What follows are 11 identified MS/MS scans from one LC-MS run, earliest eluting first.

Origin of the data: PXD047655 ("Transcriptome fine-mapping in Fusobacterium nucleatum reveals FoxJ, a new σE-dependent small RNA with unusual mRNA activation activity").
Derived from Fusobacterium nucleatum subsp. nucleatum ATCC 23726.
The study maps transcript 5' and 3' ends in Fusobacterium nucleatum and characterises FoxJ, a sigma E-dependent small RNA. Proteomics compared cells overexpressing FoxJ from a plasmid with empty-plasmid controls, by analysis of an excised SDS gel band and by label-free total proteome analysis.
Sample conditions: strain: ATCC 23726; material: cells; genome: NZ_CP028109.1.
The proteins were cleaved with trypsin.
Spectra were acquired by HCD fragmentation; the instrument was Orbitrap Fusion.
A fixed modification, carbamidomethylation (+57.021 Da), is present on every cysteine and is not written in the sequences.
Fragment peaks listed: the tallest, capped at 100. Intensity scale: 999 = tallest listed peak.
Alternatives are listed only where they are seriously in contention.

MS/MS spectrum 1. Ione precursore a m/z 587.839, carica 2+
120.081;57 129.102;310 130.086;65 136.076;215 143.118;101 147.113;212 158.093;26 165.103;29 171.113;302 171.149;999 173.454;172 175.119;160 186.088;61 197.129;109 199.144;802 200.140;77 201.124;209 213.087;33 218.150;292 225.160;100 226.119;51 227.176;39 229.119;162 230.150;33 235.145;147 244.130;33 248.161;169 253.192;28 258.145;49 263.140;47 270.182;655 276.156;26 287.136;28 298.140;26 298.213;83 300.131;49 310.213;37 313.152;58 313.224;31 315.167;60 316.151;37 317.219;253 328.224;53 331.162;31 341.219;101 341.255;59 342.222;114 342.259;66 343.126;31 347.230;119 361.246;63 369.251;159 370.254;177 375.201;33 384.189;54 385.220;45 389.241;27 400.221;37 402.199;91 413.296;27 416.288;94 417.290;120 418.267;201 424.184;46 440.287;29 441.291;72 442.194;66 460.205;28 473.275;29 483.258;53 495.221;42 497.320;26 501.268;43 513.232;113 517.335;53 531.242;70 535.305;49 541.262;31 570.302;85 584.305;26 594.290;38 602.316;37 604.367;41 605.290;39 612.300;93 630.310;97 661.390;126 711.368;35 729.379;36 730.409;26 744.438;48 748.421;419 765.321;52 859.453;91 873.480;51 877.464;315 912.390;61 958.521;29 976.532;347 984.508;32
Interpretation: VVVESGSVAVTK (near certain, 99%)
PTMs: none
Calculated monoisotopic mass: 1173.6605 Da
Explained intensity: 49%
Identified fragments:
171.149	a2+
199.144	b2+
270.182	internal VAV
748.421	y8+
976.532	y10+
877.464	y9+
129.102	y1-H2O+
147.113	y1+
418.267	y4+
248.161	y2+
661.390	y7+
347.230	y3+
859.453	y9-H2O+
298.213	b3+
130.086	y1-NH3+
315.167	internal GSVA
517.335	y5+
226.119	internal GSV-H2O
258.145	internal SVA
604.367	y6+
316.151	internal VES
230.150	y2-H2O+
244.130	internal GSV
331.162	internal SGSV
958.521	y10-H2O+
298.140	internal VES-H2O
730.409	y8-H2O+

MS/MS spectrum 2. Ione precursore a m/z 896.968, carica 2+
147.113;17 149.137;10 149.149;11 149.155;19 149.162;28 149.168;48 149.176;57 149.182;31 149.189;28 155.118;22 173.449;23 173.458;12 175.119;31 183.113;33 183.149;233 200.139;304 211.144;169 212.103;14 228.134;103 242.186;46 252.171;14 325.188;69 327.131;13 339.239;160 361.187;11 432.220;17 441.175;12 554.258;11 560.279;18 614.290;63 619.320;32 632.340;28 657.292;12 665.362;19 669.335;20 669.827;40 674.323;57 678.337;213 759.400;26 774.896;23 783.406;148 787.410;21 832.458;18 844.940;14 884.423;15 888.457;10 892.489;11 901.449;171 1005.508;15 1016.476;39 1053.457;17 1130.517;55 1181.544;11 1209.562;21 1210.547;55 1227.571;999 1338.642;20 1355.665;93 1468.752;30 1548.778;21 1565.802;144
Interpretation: NIPIKPNDNINQQER (near certain, 99%)
PTMs: none
Calculated monoisotopic mass: 1791.9228 Da
Explained intensity: 87%
Identified fragments:
1227.571	y10+
200.139	a2+
183.149	internal IP-CO
678.337	y11++
901.449	y7+
211.144	internal IP
339.239	internal PIK
783.406	y13++
1565.802	y13+
228.134	b2+
1355.665	y11+
325.188	b3+
614.290	y10++
674.323	y5+
1130.517	y9+
1210.547	y10-NH3+
242.186	internal IK
669.827	y11-NH3++
1016.476	y8+
175.119	y1+
1468.752	y12+
774.896	y13-NH3++
1209.562	y10-H2O+
787.410	y6+
1548.778	y13-NH3+
669.335	y11-H2O++
1338.642	y11-NH3+
665.362	internal PIKPND
560.279	y4+
432.220	y3+
884.423	y7-NH3+
212.103	internal PN
327.131	internal PND
657.292	y5-NH3+
441.175	internal PNDN
554.258	internal PNDNI
892.489	b8+
888.457	p-NH3++

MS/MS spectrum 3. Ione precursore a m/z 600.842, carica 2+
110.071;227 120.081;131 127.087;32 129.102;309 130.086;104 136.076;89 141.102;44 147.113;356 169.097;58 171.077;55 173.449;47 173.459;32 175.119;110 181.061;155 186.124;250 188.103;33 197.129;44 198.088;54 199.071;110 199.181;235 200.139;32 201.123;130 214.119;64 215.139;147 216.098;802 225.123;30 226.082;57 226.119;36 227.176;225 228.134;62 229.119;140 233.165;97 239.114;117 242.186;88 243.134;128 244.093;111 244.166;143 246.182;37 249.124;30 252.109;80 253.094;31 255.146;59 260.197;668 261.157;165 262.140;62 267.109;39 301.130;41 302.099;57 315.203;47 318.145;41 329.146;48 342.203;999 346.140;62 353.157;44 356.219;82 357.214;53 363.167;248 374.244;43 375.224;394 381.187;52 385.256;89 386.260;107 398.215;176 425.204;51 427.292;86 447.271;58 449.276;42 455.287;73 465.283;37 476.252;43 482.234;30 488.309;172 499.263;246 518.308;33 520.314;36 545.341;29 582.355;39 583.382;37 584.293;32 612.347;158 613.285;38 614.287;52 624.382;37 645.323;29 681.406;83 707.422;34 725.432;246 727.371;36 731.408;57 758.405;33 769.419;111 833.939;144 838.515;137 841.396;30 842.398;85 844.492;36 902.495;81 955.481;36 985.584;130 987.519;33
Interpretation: SQFILITHNK (near certain, 99%)
PTMs: none
Calculated monoisotopic mass: 1199.6663 Da
Explained intensity: 35%
Identified fragments:
216.098	b2+
147.113	y1+
129.102	y1-H2O+
363.167	b3+
725.432	y6+
499.263	y4+
110.071	immonium H
398.215	y3+
261.157	y2+
612.347	y5+
838.515	y7+
120.081	immonium F
985.584	y8+
199.071	b2-NH3+
130.086	y1-NH3+
346.140	b3-NH3+
198.088	b2-H2O+
381.187	y3-NH3+
353.157	internal THN
476.252	b4+
374.244	internal FIL
465.283	internal LITH
707.422	y6-H2O+
188.103	a2+
482.234	y4-NH3+

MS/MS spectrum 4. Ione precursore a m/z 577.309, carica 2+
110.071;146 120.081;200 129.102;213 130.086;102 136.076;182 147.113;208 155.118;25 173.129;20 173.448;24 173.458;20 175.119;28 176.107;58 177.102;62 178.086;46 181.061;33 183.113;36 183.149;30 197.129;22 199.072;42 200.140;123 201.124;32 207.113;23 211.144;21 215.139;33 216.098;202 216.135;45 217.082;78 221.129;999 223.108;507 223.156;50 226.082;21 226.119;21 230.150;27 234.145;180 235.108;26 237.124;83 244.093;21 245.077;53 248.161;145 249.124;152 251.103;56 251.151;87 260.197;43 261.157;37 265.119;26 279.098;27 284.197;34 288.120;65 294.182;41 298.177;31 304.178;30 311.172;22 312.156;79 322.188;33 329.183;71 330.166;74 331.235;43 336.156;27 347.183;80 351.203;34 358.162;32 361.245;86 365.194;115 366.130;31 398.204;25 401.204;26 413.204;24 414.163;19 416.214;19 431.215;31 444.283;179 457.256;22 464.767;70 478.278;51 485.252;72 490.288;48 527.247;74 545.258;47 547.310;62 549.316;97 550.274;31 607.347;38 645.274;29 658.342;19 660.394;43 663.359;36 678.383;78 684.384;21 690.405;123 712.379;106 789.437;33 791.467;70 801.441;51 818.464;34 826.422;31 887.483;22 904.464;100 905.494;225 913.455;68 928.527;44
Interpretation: TFSQISEITK (near certain, 99%)
PTMs: none
Calculated monoisotopic mass: 1152.6027 Da
Explained intensity: 39%
Identified fragments:
221.129	a2+
905.494	y8+
129.102	y1-H2O+
147.113	y1+
120.081	immonium F
249.124	b2+
248.161	y2+
690.405	y6+
130.086	y1-NH3+
361.245	y3+
312.156	internal ISE-H2O
330.166	internal ISE
329.183	internal SQI
801.441	y7-NH3+
490.288	y4+
818.464	y7+
431.215	internal SEIT
230.150	y2-H2O+
336.156	b3+
887.483	y8-H2O+
311.172	internal SQI-H2O
416.214	internal SQIS

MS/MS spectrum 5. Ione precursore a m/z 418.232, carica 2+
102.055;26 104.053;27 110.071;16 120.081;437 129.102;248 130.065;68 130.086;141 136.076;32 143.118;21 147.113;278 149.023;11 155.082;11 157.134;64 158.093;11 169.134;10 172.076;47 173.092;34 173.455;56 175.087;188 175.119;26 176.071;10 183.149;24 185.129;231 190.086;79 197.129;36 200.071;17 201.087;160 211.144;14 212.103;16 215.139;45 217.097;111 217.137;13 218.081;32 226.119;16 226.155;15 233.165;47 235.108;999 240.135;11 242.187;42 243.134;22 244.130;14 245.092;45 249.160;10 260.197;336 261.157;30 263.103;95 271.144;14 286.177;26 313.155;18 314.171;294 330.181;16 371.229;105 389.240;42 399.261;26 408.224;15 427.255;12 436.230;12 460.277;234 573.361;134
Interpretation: DFIAEIK (near certain, 99%)
PTMs: none
Calculated monoisotopic mass: 834.4487 Da
Explained intensity: 78%
Identified fragments:
235.108	a2+
120.081	immonium F
260.197	y2+
314.171	internal IAE
147.113	y1+
129.102	y1-H2O+
460.277	y4+
185.129	internal IA
201.087	internal AE
130.086	y1-NH3+
573.361	y5+
371.229	y3-H2O+
263.103	b2+
157.134	internal IA-CO
245.092	b2-H2O+
215.139	internal EI-CO
389.240	y3+
242.187	y2-H2O+
173.092	internal AE-CO
102.055	immonium E
243.134	internal EI
427.255	internal IAEI

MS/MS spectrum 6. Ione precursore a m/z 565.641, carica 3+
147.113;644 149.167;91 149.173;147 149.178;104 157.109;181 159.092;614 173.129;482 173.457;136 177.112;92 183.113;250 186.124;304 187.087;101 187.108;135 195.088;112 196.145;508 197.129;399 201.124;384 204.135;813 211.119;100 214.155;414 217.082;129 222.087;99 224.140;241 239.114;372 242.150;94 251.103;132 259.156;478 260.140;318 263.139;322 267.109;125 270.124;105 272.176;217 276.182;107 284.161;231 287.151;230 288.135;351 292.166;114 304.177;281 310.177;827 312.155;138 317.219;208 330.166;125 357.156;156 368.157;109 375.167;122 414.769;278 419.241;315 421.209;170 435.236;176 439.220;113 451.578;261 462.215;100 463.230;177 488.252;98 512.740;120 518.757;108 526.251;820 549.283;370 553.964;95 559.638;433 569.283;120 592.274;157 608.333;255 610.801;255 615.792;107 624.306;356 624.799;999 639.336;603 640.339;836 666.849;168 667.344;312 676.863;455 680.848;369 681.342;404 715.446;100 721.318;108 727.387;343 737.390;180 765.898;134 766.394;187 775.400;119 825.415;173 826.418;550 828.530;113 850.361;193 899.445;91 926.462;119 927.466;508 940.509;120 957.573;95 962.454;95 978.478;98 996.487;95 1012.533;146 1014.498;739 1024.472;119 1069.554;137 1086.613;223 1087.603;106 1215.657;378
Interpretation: QLTHEEEIREILGK (near certain, 99%)
PTMs: none
Calculated monoisotopic mass: 1693.8999 Da
Explained intensity: 36%
Identified fragments:
624.799	b10-NH3++
204.135	y2+
147.113	y1+
676.863	y11++
559.638	p-H2O+++
214.155	a2+
681.342	b11-NH3++
1215.657	y10+
680.848	b11-H2O++
624.306	b10-H2O++
727.387	y12++
186.124	y2-H2O+
414.769	y7++
451.578	y11+++
608.333	y10++
224.140	b2-H2O+
1086.613	y9+
317.219	y3+
850.361	b7-NH3+
766.394	b13-NH3++
737.390	b12-H2O++
463.230	b4-NH3+
592.274	b5-NH3+
187.108	y2-NH3+
765.898	b13-H2O++
828.530	y7+
368.157	internal THE
721.318	b6-NH3+
715.446	y6+
962.454	b8-H2O+
957.573	y8+
242.150	b2+

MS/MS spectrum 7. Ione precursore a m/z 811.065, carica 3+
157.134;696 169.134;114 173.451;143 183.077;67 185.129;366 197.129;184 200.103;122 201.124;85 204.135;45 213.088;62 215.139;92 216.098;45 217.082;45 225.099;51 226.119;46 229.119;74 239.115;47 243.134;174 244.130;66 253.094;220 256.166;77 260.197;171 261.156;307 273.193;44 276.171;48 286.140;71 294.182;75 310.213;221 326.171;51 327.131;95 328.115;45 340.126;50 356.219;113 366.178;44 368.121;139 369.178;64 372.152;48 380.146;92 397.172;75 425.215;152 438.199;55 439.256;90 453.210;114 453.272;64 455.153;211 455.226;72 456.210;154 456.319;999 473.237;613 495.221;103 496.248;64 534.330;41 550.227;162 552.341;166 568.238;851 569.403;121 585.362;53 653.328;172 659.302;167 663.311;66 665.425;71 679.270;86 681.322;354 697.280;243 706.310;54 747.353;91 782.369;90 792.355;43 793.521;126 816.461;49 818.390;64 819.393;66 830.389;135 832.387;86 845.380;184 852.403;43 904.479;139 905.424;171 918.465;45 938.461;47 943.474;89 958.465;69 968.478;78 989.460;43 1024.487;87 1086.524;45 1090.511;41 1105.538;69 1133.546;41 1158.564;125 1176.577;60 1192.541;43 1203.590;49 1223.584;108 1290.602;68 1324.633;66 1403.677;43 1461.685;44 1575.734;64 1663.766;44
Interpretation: AIAQGDLVAMHTHQIWGEPDNK (near certain, 99%)
PTMs: none
Calculated monoisotopic mass: 2430.1750 Da
Explained intensity: 28%
Identified fragments:
157.134	a2+
473.237	y4+
185.129	b2+
261.156	y2+
845.380	y7+
659.302	y6+
456.210	y4-NH3+
1223.584	y10+
327.131	internal PDN
1024.487	y18++
832.387	y14++
256.166	b3+
455.226	y4-H2O+
286.140	internal GDL
958.465	y8+
1324.633	y11+
244.130	y2-NH3+
372.152	internal AQGD
938.461	y16++
1086.524	y9+
1663.766	y14+
1461.685	y12+

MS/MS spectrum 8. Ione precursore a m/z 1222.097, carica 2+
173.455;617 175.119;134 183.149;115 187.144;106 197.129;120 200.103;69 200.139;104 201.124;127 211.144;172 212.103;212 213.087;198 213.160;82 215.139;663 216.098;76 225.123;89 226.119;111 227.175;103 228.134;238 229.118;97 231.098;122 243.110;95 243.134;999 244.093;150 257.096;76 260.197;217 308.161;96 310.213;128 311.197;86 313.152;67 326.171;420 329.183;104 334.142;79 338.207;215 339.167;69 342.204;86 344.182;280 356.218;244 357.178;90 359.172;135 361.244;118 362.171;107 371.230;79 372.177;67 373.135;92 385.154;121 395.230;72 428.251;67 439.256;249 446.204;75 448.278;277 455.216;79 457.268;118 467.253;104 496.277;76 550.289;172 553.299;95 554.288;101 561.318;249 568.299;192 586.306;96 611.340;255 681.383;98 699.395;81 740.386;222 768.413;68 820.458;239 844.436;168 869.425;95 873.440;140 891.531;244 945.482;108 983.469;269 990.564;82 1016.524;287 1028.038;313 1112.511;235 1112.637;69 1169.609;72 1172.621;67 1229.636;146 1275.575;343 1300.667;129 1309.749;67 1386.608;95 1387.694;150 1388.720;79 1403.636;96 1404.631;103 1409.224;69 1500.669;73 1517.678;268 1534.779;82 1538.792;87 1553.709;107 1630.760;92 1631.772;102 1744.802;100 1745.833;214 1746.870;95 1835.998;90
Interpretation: ELLETLNLNQYENEEYSTLK (near certain, 99%)
PTMs: none
Calculated monoisotopic mass: 2442.1802 Da
Explained intensity: 43%
Identified fragments:
243.134	b2+
215.139	a2+
326.171	internal LET-H2O
1275.575	y10+
344.182	internal LET
448.278	y4+
983.469	y8+
1517.678	y12+
611.340	y5+
356.218	b3+
1112.511	y9+
740.386	y6+
260.197	y2+
338.207	b3-H2O+
568.299	b5-H2O+
457.268	internal LLET
361.244	y3+
329.183	internal TLN
467.253	b4-H2O+
1404.631	y11+ 13C
1631.772	y13+ 13C
1744.802	y14+
681.383	b6-H2O+
1403.636	y11+
586.306	b5+
869.425	y7+
1386.608	y11-NH3+
373.135	internal ENE
1630.760	y13+
225.123	b2-H2O+
699.395	b6+

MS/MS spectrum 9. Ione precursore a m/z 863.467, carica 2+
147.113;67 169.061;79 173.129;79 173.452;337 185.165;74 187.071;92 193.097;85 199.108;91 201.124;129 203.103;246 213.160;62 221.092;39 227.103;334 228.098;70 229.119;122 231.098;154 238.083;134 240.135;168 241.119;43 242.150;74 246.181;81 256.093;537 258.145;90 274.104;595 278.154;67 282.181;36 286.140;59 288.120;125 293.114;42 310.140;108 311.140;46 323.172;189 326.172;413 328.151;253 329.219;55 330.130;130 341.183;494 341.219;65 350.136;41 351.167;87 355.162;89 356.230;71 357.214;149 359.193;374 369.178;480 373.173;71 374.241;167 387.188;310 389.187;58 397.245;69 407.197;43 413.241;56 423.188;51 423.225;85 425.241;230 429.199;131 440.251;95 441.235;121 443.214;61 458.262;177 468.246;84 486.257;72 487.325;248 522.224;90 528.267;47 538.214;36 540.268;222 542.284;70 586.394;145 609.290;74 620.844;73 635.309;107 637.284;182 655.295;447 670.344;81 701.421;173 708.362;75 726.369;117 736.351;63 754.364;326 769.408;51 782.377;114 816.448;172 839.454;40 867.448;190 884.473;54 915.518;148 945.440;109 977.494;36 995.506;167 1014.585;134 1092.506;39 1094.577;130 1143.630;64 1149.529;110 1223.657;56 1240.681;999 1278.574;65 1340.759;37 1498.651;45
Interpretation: EGSLVPEVVDDVIQVK (near certain, 99%)
PTMs: none
Calculated monoisotopic mass: 1724.9196 Da
Explained intensity: 53%
Identified fragments:
1240.681	y11+
274.104	b3+
256.093	b3-H2O+
369.178	b4-H2O+
655.295	internal PEVVDD
326.172	internal VPE
359.193	a4+
387.188	b4+
487.325	y4+
425.241	internal VPEV
540.268	internal PEVVD
458.262	y8++
701.421	y6+
816.448	y7+
240.135	internal GSL-H2O
374.241	y3+
357.214	y3-NH3+
915.518	y8+
586.394	y5+
1014.585	y9+
429.199	internal VVDD
330.130	internal VDD
187.071	b2+
258.145	internal GSL
468.246	b5-H2O+
246.181	y2+
169.061	b2-H2O+
620.844	y11++
486.257	b5+
356.230	y3-H2O+
397.245	internal SLVP
147.113	y1+
341.219	internal VIQ
1143.630	y10+
443.214	internal EVVD
1223.657	y11-NH3+

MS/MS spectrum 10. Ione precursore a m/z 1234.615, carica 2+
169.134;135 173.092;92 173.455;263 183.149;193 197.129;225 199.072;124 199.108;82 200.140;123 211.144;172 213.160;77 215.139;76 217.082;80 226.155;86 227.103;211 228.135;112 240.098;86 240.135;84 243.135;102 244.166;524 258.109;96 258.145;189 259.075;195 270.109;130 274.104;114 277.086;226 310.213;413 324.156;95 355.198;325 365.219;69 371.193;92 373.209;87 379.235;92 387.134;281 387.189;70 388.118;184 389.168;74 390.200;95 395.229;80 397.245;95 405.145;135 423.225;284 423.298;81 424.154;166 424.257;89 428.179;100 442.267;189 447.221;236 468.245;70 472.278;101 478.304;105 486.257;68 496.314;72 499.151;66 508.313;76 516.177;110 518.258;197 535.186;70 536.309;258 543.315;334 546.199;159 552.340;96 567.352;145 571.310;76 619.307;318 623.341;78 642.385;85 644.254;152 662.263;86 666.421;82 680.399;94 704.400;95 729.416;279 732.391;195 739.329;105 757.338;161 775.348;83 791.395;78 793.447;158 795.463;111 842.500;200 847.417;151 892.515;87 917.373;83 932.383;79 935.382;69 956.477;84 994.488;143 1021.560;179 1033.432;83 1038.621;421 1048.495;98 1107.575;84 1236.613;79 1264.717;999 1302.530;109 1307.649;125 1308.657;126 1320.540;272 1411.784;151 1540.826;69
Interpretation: IAKEEGYEQIAELFDITAGNEK (near certain, 99%)
PTMs: none
Calculated monoisotopic mass: 2467.2118 Da
Explained intensity: 19%
Identified fragments:
543.315	a5+
619.307	y6+
447.221	y4+
518.258	y5+
732.391	y7+
258.145	y2-H2O+
442.267	b4+
847.417	y8+
994.488	y9+
1308.657	y12+ 13C
1307.649	y12+
1048.495	b9+
390.200	y3+
424.257	b4-H2O+
1107.575	y10+
1236.613	y11+
791.395	b7+
571.310	b5+

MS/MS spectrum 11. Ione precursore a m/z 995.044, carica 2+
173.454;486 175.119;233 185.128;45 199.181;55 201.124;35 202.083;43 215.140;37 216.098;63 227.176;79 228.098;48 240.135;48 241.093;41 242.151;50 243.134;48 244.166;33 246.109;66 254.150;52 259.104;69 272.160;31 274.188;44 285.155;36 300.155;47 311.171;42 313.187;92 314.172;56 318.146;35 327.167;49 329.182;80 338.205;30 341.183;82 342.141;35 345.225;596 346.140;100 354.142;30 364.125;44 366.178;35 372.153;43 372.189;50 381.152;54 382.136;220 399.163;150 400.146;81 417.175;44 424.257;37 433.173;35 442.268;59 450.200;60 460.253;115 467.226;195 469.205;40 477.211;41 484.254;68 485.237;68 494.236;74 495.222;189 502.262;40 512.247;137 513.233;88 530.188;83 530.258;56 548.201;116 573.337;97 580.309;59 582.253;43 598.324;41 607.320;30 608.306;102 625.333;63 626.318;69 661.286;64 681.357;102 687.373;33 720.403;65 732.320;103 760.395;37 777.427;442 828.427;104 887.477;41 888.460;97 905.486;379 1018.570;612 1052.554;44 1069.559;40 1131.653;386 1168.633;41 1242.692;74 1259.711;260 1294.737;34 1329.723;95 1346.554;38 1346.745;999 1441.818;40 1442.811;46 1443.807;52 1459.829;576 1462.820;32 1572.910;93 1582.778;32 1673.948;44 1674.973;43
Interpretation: GNSGTILSQIIQGFLDAVR (near certain, 99%)
PTMs: none
Calculated monoisotopic mass: 1988.0691 Da
Explained intensity: 66%
Identified fragments:
1346.745	y12+
1018.570	y9+
345.225	y3+
1459.829	y13+
777.427	y7+
1131.653	y10+
905.486	y8+
1259.711	y11+
175.119	y1+
399.163	b5-H2O+
512.247	b6-H2O+
460.253	y4+
573.337	y5+
888.460	y8-NH3+
1329.723	y12-NH3+
1572.910	y14+
513.233	b6-NH3+
400.146	b5-NH3+
329.182	internal LSQ
227.176	internal IL
1242.692	y11-NH3+
259.104	b3+
626.318	b7-NH3+
246.109	internal SGT
720.403	y6+
216.098	internal SQ
625.333	b7-H2O+
442.268	internal ILSQ
530.258	b6+
199.181	internal IL-CO
254.150	internal GTI-H2O
1443.807	y13-NH3+ 13C
242.151	internal QI
228.098	internal SGT-H2O
300.155	internal LDA
1442.811	y13-NH3+
1673.948	y15+
274.188	y2+
417.175	b5+
202.083	internal NS
311.171	internal LSQ-H2O
241.093	b3-H2O+
887.477	y8-H2O+
1441.818	y13-H2O+
502.262	a6+
215.140	internal TI
760.395	y7-NH3+
201.124	internal LS
272.160	internal GTI